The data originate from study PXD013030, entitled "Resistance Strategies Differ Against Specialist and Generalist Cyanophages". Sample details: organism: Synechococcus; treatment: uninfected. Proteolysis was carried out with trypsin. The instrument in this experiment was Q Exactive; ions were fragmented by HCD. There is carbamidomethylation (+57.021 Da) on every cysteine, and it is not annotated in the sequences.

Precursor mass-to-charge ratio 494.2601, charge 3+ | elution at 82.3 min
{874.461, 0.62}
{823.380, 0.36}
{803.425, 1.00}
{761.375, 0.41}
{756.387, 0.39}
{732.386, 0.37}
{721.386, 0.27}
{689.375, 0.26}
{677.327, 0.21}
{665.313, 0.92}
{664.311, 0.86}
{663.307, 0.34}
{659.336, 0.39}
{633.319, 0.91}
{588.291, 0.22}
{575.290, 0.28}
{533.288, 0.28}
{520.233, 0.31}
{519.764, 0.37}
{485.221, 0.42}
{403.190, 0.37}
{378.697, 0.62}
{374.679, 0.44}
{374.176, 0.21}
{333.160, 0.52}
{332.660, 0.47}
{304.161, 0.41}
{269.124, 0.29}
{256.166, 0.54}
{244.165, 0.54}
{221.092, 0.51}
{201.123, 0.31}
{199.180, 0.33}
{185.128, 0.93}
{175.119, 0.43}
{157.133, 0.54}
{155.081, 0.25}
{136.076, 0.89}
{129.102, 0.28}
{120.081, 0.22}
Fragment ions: y7²⁺ = 378.697; y2 = 244.165; y7 = 756.387; y6 = 659.336; y11²⁺ = 519.764; y1-H2O = 129.102
Best match: LTVEPGAGPANTEPK (fairly high, 90%)
Modified residues: none; Formula: C64H105N17O23; Calculated mass: 1479.7569 Da; Matched intensity: 14%; Bond coverage: 4 of 14; Measured neutral mass: 1479.758 Da